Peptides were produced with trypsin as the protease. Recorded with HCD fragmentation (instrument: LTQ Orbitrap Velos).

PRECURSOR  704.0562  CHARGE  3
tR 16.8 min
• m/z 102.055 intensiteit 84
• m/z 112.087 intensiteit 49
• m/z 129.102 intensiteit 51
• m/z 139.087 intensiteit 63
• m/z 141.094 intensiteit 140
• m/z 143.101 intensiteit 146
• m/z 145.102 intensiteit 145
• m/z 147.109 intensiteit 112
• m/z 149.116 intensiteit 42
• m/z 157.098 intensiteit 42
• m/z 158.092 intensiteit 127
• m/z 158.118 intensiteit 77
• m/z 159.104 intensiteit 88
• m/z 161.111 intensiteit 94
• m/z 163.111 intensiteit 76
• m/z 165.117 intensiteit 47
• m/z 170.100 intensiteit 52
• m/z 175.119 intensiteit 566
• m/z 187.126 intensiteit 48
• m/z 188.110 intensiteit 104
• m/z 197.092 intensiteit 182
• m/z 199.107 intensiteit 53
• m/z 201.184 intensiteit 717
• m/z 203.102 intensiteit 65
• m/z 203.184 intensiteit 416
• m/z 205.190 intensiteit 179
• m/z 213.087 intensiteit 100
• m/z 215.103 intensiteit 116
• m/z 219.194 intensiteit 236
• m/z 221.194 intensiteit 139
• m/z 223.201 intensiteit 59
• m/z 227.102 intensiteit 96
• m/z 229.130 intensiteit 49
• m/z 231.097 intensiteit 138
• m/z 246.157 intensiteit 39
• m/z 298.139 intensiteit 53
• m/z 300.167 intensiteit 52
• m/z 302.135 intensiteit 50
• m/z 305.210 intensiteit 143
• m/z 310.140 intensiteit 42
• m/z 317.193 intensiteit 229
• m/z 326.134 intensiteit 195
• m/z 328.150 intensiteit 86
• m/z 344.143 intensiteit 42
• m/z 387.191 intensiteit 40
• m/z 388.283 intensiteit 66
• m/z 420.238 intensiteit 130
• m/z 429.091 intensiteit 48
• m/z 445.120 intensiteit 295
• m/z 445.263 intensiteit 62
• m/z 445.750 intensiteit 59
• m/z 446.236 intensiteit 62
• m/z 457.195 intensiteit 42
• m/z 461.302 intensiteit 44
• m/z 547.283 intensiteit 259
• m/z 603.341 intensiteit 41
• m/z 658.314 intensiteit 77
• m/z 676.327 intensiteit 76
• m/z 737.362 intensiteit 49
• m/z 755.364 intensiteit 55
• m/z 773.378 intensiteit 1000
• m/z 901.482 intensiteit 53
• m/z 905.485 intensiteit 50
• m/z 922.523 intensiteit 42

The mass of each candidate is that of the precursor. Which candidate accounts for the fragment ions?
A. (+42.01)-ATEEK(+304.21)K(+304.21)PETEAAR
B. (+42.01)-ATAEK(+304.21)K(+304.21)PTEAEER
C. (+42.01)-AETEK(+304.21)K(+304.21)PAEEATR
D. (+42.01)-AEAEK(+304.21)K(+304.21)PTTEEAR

A
b and y ions matched to peaks: 13 for A, 2 for B, 7 for C and 3 for D.

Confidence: 99%
Interpreted peaks: 773.378 = y7, 175.119 = y1, 547.283 = y5, 317.193 = y3, 326.134 = b3-H2O, 197.092 = b2-H2O, 305.210 = tag ion, 231.097 = internal TE, 158.092 = y1-NH3, 215.103 = b2, 213.087 = internal TE-H2O, 227.102 = internal PE, 159.104 = y3 2+, 328.150 = internal PET, 102.055 = immonium E, 658.314 = y6-H2O, 676.327 = y6, 203.102 = internal TE-CO, 446.236 = y4, 755.364 = y7-H2O, 199.107 = internal PE-CO, 300.167 = y3-NH3, 302.135 = internal TEA, 905.485 = b5, 229.130 = y2-NH3, 112.087 = immonium R-NH3, 457.195 = internal PETE, 310.140 = internal PET-H2O, 344.143 = b3, 603.341 = y8 2+, 387.191 = y7 2+, 246.157 = y2